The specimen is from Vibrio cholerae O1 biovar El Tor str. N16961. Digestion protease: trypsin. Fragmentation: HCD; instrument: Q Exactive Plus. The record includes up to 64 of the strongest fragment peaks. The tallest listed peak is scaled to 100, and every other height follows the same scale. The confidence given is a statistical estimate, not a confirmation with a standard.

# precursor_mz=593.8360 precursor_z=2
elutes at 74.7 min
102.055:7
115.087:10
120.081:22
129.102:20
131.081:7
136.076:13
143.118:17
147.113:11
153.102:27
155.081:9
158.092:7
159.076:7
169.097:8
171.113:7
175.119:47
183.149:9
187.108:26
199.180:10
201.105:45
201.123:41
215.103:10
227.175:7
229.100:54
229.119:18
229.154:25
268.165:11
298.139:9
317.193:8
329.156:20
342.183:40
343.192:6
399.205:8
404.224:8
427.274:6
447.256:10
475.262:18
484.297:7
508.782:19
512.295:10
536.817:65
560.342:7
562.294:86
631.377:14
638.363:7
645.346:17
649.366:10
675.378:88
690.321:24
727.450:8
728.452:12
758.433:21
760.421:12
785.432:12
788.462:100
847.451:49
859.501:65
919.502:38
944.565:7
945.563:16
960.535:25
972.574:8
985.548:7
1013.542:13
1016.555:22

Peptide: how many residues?
11 residues long.

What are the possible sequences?
GLPMLISATQR
Chance of being right: 0.99
Not ruled out: nothing close

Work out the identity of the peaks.
y1 175.119, y3 404.224, y4 475.262, y5 562.294, y6 675.378, y7 788.462, y8 919.502, y9 1016.555, y9++ 508.782, b2 171.113, b3 268.165, b4 399.205, b5 512.295, y1-NH3 158.092, b2-H2O 153.102, a2 143.118, a5 484.297, internal LPM 342.183